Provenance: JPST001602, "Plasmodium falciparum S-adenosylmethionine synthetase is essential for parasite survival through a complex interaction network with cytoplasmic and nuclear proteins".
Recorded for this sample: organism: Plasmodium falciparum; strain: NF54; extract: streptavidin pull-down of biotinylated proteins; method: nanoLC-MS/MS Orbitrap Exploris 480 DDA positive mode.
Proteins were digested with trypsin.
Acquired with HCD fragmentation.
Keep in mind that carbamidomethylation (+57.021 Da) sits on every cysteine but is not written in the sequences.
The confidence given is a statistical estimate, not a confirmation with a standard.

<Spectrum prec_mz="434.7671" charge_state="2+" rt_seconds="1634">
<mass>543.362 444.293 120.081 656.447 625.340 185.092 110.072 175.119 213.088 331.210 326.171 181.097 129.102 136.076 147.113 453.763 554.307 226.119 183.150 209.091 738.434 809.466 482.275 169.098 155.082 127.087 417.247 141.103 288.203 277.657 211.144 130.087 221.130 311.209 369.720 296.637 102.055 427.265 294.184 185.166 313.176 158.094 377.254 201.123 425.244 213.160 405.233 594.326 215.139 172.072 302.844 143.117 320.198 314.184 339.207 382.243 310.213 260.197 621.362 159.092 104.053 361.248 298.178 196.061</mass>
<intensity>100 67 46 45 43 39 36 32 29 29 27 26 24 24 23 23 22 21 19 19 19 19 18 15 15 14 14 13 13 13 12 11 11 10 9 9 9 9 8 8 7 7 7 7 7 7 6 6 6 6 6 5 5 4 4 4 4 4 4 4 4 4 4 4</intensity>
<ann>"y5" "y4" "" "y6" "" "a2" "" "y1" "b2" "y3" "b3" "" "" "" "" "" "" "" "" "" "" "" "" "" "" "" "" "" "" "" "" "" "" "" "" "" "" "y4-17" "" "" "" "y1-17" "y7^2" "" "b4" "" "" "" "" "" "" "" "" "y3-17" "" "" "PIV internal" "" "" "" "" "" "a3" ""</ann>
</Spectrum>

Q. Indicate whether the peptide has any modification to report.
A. No modifications to list.

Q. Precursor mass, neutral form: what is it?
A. Computed: 867.520 Da. Method: (m/z − 1.00728) × 2.

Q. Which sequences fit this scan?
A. DPIVIGVR
Estimated probability: 99%
Probably mixed in: EPLGPALAHELR/3 at m/z 434.91, with y2 (288.203) | y3 (417.247) | y4 (554.307) | y5 (625.340) | y7 (809.466)